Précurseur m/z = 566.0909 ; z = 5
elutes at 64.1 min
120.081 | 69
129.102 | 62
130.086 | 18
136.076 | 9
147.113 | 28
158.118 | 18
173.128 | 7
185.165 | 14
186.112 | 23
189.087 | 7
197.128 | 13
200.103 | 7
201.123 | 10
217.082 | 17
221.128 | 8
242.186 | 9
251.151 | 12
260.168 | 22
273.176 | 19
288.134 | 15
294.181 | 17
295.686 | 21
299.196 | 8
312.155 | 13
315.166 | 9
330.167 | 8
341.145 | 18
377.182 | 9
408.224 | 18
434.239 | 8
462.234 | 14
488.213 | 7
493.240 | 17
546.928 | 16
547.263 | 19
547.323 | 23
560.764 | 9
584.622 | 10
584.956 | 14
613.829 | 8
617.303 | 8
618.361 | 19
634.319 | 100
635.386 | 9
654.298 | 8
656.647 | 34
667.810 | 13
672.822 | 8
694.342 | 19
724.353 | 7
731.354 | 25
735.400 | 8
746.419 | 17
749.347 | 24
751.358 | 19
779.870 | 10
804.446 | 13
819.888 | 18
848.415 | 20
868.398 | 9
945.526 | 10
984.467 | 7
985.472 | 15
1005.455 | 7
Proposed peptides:
- LKGTFAQLSELHC(cam)DKLHVDPENFK 0.99
Molecular formula: C126H196N34O38S | Calculated mass: 2825.4170 Da | Error: +0.4 ppm | Order taken from the database: L1-K2, G3-F5, S9-E10, C13-D14, K15-L16, P20-E21
Peak labels:
| m/z | ion |
|---|---|
| 120.08 | imm. F |
| 129.10 | y1-18 |
| 130.09 | y1-17 |
| 147.11 | y1 |
| 173.13 | internal LS-28 |
| 189.09 | internal SE-28 |
| 200.10 | internal AQ |
| 201.12 | internal LS |
| 217.08 | internal SE |
| 242.19 | b2 |
| 251.15 | internal LH |
| 294.18 | y2 |
| 312.16 | internal VDP |
| 330.17 | internal LSE |
| 341.15 | internal PEN |
| 377.18 | internal GTFA |
| 408.22 | y3 |
| 434.24 | internal KGTF |
| 488.21 | internal PENF |
| 493.24 | y8^2 |
| 546.93 | y13^3 |
| 547.26 | y13^3 M+1 |
| 547.32 | b5 |
| 584.62 | y14^3 |
| 584.96 | y14^3 M+1 |
| 613.83 | y10^2 |
| 618.36 | b6 |
| 634.32 | y5 |
| 656.65 | y16^3 |
| 694.34 | y17^3 |
| 746.42 | b7 |
| 749.35 | y6 |
| 751.36 | y12^2 |
| 819.89 | y13^2 |
| 848.42 | y7 |
| 984.47 | y16^2 |
| 985.47 | y8 |

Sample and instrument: Origin (species): Homo sapiens. Fragmentation | HCD.